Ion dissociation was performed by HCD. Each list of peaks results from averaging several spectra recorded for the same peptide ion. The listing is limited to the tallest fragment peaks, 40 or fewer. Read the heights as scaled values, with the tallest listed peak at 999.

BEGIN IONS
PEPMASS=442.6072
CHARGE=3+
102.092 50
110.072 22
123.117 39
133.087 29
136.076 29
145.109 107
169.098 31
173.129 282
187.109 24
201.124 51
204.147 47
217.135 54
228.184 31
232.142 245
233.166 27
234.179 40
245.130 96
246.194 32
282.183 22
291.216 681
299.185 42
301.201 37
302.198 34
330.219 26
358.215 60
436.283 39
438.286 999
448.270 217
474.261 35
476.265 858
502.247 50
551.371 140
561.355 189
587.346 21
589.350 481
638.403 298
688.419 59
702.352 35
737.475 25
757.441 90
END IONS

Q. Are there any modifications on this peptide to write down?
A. Yes. What should be reported: an iTRAQ 4-plex tag on the N-terminus and an iTRAQ 4-plex tag on K9.

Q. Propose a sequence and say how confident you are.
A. (itraq4)-SPFLVSLFK(itraq4)
Match probability: 99%
Other contenders: none found

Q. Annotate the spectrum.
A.
* 291.22 = y1
* 438.29 = y2
* 551.37 = y3
* 638.40 = y4
* 737.48 = y5
* 232.14 = b1
* 476.27 = b3
* 589.35 = b4
* 688.42 = b5
* 757.44 = b6-H2O
* 204.15 = a1
* 301.20 = a2
* 448.27 = a3
* 561.36 = a4
* 169.10 = int. VS-H2O
* 173.13 = int. SL-CO
* 187.11 = int. VS
* 201.12 = int. SL
* 217.14 = int. PF-CO
* 245.13 = int. PF
* 358.22 = int. PFL
* 145.11 = tag ion